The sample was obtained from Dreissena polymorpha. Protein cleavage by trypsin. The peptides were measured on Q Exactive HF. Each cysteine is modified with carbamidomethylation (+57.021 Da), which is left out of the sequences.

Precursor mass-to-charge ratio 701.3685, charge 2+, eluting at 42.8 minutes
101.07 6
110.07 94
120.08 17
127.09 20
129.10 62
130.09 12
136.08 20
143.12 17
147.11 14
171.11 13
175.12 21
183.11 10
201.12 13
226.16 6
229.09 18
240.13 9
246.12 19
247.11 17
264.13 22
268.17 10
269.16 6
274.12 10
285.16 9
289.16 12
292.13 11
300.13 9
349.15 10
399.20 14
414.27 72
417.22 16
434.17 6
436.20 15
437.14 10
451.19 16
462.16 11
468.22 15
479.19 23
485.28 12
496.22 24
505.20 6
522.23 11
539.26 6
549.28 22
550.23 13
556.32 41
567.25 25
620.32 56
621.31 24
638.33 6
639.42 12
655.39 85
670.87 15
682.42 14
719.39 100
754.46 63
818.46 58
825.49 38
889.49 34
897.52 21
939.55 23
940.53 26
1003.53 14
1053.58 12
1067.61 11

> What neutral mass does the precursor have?
The neutral mass is 1400.722 Da, from (m/z − 1.00728) × 2.

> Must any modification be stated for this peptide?
The answer is yes: oxidation on M11.

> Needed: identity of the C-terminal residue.
Arginine, R.

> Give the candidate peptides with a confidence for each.
IGNNNAVVALM[Oxidation]NR (confidence 0.99)

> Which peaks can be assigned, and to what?
719.39 y6, 655.39 y6-CH4SO, 754.46 y7-CH4SO, 818.46 y7, 620.32 y5, 556.32 y5-CH4SO, 825.49 y8-CH4SO, 889.49 y8, 567.25 b6-NH3, 496.22 b5-NH3, 549.28 y4, 175.12 y1, 143.12 a2, 436.20 y3, 1003.53 y9, 399.20 b4, 171.11 b2, 485.28 y4-CH4SO, 1053.58 y10-CH4SO, 289.16 y2, 285.16 b3, 300.13 internal NNA

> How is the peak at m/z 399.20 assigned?
The peak at m/z 399.20 comes from b4, that is, the first 4 residues (IGNN), charge 1+.

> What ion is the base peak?
The peak at m/z 719.39 is assigned to y6, which represents the last 6 residues (VALMNR), charge 1+.